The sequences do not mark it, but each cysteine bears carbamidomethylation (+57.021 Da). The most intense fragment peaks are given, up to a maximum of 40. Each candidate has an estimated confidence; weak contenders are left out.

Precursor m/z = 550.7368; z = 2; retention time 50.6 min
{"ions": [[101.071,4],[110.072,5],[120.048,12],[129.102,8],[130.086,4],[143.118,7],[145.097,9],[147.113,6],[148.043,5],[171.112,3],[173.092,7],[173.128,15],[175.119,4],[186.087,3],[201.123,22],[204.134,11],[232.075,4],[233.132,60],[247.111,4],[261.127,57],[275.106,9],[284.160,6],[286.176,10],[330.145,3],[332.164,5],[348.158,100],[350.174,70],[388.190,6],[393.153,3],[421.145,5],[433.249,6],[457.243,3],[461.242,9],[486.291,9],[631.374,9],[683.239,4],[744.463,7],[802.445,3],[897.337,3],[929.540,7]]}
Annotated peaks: 147.113 = y1, 204.134 = y2, 421.145 = b4, 683.239 = b6, 897.337 = b8, 129.102 = y1-H2O, 130.086 = y1-NH3, 393.153 = a4, 110.072 = imm(H)
First choice: EN[-17.0265]GHFDVDGK, very weak

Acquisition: Peptides were produced with trypsin as the protease. Frag. method: HCD.